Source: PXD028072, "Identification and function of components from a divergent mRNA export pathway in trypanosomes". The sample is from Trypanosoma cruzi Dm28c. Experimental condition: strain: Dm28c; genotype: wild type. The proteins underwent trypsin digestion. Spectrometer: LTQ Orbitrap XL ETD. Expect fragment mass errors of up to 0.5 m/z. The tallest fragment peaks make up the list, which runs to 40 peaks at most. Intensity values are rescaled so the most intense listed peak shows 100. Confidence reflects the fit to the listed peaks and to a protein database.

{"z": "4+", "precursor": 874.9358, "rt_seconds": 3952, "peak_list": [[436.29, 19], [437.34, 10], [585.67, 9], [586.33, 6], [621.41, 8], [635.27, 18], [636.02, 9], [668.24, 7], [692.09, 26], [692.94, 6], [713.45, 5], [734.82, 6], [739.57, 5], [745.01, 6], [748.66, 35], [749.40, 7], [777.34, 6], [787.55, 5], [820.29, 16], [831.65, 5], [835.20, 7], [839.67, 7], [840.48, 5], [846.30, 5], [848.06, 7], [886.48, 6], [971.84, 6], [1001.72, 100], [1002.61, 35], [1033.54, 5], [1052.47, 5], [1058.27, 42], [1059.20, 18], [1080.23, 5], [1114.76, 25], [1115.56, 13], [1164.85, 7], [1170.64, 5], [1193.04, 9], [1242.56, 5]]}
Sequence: RGEVEAAAEEAGVLLPSESEFDVTSLHAALENR
Confidence: highly likely
Mods: none
Chemical formula: C149H238N42O55
Calculated mass: 3495.7118 Da
Precursor mass error: +0.7 ppm
Explained intensity: 53%
Marked peaks: 1001.72 (y18++); 668.24 (y18+++); 1058.27 (y19++); 1114.76 (y20++); 1193.04 (y22++); 713.45 (b7); 1170.64 (b12); 585.67 (b12++); 635.27 (b13++); 692.09 (b14++); 748.66 (b15++)